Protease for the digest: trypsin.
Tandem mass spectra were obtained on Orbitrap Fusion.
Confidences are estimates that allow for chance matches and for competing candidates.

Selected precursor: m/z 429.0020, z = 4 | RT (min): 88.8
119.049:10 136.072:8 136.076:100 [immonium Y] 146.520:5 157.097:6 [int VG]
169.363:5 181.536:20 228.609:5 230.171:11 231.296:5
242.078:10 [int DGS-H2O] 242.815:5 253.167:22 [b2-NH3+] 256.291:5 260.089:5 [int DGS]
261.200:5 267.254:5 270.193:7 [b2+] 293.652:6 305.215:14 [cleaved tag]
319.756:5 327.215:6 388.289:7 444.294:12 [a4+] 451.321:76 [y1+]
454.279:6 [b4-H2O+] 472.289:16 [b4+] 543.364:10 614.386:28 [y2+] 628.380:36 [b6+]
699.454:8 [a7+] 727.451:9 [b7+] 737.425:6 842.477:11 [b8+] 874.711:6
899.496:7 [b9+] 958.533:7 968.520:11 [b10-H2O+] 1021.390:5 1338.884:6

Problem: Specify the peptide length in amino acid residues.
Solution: 13 residues.

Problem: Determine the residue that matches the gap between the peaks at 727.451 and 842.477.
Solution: The residue mass of aspartate (D) is 115.027, which matches the gap of 115.026.

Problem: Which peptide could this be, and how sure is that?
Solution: LRTTVGVDGSLYK[TMTpro]
Est. probability: 99%
Other possibilities: none

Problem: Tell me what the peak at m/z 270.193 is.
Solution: The signal at m/z 270.193 is annotated b2+: the first 2 residues (LR), charge 1+.

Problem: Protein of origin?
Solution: Hexokinase-1 (Hk1, P17710), residues 462 to 474.

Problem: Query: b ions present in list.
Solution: b2, b4, b6, b7, b8 and b9.